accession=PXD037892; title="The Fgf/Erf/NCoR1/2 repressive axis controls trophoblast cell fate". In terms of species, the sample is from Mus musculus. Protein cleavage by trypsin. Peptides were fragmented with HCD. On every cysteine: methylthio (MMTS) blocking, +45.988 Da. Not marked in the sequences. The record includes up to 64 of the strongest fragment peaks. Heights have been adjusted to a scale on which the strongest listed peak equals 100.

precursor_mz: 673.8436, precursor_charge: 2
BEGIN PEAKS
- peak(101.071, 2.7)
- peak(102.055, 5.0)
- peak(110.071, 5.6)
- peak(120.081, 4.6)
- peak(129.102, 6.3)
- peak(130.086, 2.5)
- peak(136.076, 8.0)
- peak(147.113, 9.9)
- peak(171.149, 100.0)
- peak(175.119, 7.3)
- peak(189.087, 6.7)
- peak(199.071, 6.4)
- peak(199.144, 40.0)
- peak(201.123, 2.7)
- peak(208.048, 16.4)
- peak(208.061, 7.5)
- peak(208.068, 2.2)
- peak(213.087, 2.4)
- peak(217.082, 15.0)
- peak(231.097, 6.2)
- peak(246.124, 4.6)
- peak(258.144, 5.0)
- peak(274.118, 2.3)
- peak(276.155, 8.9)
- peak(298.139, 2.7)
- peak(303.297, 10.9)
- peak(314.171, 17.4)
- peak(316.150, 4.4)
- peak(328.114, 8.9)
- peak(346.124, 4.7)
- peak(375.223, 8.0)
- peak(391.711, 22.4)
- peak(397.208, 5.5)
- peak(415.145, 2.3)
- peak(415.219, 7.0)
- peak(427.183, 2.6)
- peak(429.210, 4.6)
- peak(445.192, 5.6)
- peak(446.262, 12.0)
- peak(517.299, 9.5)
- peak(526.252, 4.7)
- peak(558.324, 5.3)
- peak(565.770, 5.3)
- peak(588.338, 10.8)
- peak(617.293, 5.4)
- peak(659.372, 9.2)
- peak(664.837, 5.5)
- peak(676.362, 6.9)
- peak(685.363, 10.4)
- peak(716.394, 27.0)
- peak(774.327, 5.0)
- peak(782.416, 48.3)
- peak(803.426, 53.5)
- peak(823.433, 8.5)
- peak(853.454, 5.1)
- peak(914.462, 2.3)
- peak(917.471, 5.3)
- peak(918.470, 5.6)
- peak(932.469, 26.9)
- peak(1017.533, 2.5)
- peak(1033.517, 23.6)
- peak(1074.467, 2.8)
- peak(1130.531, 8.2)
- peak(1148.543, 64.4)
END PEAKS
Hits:
#1 VVDTESGAAAAVEK (99%)
Modifications: none; Chemical formula: C56H95N15O23; Calculated mass: 1345.6725 Da; Precursor mass error: +0.1 ppm; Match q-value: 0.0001; Source protein: DNA (cytosine-5)-methyltransferase 1 (Dnmt1, P13864)
Peak labels:
ion	m/z
y1	147.113
y2	276.155
y3	375.223
y4	446.262
y5	517.299
y6	588.338
y7	659.372
y8	716.394
y9	803.426
y10	932.469
y11	1033.517
y12	1148.543
b2	199.144
b3	314.171
b4	415.219
y1-18	129.102
y1-17	130.086
y2-18	258.144
y10-18	914.462
y12-18	1130.531
y12-18^2	565.770
b4-18	397.208
b5-18	526.252
a2	171.149
p-18^2	664.837
internal DT-28	189.087
internal DT-18	199.071
internal TE-18	213.087
internal DT	217.082
internal TE	231.097
internal VDT-18	298.139
internal VDT	316.150
internal DTE-18	328.114
internal DTE	346.124
internal VDTE	445.192
imm. E	102.055